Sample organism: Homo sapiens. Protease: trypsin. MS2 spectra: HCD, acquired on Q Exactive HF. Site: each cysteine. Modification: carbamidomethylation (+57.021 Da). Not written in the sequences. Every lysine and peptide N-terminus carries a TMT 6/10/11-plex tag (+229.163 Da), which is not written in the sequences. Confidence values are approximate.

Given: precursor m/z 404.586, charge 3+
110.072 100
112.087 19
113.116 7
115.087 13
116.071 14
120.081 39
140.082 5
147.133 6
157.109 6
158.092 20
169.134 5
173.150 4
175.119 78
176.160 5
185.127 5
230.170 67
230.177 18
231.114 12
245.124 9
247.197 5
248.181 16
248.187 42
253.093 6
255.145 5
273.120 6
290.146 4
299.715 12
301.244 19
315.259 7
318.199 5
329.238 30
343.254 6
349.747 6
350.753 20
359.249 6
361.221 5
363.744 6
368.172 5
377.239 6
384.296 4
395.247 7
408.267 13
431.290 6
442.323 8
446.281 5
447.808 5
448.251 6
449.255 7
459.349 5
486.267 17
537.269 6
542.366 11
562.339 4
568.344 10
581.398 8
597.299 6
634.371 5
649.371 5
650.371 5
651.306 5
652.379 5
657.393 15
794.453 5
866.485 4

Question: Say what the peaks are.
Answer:
| m/z | ion |
|---|---|
| 175.12 | y1 |
| 290.15 | y2 |
| 486.27 | y4 |
| 329.24 | b1 |
| 442.32 | b2 |
| 299.72 | b3^2+ |
| 363.74 | b4^2+ |
| 157.11 | y1-H2O |
| 158.09 | y1-NH3 |
| 273.12 | y2-NH3 |
| 597.30 | y5-NH3 |
| 866.49 | y7-NH3 |
| 581.40 | b3-NH3 |
| 301.24 | a1 |
| 112.09 | imm(R-NH3) |
| 230.17 | intact tag |

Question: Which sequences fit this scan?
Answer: VLRQPVDR (confident, 99%)

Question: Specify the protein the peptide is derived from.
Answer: Amine oxidase [flavin-containing] B (MAOB, P27338), residues 413 to 420.

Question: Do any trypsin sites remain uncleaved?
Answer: Total missed: 1 (after R3).